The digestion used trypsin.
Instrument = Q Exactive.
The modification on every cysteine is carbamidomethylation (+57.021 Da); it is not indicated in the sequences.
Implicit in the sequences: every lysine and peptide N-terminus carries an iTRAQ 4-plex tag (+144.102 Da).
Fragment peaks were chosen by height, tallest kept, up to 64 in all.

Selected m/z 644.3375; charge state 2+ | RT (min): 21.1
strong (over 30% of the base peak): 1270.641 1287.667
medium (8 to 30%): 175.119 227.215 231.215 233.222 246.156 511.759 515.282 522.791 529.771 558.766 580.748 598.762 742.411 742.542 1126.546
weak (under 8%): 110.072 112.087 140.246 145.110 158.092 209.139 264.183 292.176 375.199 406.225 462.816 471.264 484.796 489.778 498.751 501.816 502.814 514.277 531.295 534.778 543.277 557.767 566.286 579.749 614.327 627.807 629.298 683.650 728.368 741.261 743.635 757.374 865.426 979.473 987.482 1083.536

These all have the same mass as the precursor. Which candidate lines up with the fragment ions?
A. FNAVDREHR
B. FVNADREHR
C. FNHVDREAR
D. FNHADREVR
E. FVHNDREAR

Final answer: C, FNHVDREAR. Matching the b and y ions to the spectrum gives 4 for A, 3 for B, 9 for C, 6 for D and 7 for E.

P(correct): 0.99
Assignments: 175.12 [y1 +R]; 246.16 [y2 +A]; 375.20 [y3 +E]; 531.30 [y4 +R]; 498.75 [y8++]; 292.18 [b1 +F]; 406.23 [b2 +N]; 543.28 [b3 +H]; 757.37 [b5 +VD]; 158.09 [y1-NH3]; 514.28 [y4-NH3]; 629.30 [y5-NH3]; 728.37 [y6-NH3]; 865.43 [y7-NH3]; 979.47 [y8-NH3]; 264.18 [a1]; 515.28 [a3]; 1287.67 [precursor]; 110.07 [imm. H]; 112.09 [imm. R-NH3]; 145.11 [whole tag]